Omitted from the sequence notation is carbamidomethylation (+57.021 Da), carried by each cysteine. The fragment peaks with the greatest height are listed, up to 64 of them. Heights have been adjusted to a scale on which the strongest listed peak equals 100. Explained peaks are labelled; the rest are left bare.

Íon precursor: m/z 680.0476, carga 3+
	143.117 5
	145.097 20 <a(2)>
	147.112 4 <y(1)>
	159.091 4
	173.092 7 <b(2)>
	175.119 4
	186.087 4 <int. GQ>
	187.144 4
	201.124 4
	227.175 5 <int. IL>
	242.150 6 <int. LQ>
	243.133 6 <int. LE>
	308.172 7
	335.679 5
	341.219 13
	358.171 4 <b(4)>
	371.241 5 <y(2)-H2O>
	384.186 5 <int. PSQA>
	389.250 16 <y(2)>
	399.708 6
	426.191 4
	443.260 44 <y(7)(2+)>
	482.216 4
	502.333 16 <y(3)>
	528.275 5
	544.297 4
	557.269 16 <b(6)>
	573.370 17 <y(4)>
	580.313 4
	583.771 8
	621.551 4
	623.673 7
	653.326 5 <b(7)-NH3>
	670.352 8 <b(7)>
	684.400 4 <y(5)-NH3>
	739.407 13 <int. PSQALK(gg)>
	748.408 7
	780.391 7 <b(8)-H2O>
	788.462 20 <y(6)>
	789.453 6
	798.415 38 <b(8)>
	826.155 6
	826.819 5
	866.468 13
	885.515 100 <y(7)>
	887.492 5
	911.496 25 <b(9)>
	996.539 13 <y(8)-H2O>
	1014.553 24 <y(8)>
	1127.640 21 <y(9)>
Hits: {"TAGQQALQILEPSQALK(gg)K": 0.98}
Modifications: a diglycine remnant of ubiquitin on K17; Error: -0.4 ppm; Intensity explained: 77%; Bond coverage: 13 of 17; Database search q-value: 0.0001; Species: Mus musculus; Precursor neutral mass: 2037.121 Da

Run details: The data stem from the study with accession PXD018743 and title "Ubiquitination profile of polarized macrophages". The sample material stems from Mus musculus. Sample conditions: material: macrophages; treatment: vehicle (PBS); extract: K-ε-GG ubiquitin remnant peptide enrichment. Proteolytic enzyme: trypsin. Run on Q Exactive, fragmented with HCD.